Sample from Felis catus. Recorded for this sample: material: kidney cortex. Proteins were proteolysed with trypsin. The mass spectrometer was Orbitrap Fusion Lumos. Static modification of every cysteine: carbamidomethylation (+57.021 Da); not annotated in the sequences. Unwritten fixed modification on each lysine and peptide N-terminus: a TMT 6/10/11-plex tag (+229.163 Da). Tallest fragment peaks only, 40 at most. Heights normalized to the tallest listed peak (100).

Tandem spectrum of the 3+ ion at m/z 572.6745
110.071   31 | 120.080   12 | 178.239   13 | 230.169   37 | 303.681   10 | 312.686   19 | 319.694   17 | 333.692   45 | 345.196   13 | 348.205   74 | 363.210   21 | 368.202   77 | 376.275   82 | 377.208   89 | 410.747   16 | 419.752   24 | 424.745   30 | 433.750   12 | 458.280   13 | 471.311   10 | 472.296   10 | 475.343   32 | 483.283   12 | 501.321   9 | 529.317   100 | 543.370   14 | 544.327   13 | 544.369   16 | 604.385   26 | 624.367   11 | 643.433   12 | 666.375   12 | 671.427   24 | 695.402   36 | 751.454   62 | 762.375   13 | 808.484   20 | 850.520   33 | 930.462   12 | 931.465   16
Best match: DIAHSIVFEVK (99%)
Modifications: only the fixed ones; Molecular formula: C74[13C]8H132N16[15N]2O21; Backbone bonds with an ion: 10 of 10; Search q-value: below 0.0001; Taxon: Felis catus; Precursor neutral mass: 1715.002 Da; Residues whose order the peaks leave open: none
Peak identities: 376.28 is y(1) | 475.34 is y(2) | 604.39 is y(3) | 751.45 is y(4) | 850.52 is y(5) | 345.20 is b(1) | 458.28 is b(2) | 529.32 is b(3) | 666.38 is b(4) | 333.69 is b(4) 2+ | 377.21 is b(5) 2+ | 433.75 is b(6) 2+ | 483.28 is b(7) 2+ | 368.20 is b(5)-H2O 2+ | 424.75 is b(6)-H2O 2+ | 501.32 is a(3) | 110.07 is immonium H | 120.08 is immonium F | 230.17 is whole tag